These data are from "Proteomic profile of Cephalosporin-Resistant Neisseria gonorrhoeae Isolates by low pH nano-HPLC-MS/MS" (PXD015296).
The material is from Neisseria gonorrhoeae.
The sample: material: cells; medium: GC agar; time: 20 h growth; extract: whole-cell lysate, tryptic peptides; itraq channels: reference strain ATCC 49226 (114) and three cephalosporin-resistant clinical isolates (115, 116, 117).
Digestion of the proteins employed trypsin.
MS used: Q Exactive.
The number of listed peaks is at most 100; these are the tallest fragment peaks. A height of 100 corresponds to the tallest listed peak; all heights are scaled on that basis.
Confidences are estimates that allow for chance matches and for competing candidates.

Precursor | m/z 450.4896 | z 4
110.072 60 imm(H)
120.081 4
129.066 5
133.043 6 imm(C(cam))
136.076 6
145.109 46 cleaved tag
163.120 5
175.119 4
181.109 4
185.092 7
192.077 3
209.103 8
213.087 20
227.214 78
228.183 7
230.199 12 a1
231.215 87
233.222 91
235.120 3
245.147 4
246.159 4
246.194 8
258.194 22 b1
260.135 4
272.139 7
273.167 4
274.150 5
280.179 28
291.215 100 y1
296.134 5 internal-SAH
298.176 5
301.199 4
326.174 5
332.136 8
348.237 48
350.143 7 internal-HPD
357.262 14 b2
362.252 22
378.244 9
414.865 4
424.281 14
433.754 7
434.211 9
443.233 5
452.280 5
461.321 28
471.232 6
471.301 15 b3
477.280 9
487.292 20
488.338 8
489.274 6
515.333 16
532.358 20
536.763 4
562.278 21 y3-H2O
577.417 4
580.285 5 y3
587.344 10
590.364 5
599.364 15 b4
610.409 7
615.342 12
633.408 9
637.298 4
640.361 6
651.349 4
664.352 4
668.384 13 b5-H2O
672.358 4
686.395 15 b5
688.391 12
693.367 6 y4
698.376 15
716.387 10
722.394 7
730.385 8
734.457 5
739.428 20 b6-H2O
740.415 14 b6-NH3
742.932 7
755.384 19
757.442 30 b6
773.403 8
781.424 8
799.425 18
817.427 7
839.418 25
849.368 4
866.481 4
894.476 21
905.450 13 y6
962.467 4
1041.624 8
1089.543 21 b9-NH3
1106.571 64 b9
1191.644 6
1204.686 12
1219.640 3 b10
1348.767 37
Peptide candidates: {"(+144.10)-IVNQSAHPDLEC(+57.02)K(+144.10)": "confident, 99%"}
Mods: an iTRAQ 4-plex tag on the N-terminus, carbamidomethylation on C12 and an iTRAQ 4-plex tag on K13 | Molecular formula: C71[13C]6H127N21[15N]2O24S | Theoretical neutral mass: 1797.9287 Da | Precursor mass error: +0.3 ppm | Cleavages seen: 10 of 12 | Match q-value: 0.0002 | Order not fixed by the main ion series: P8-D9, E11-C12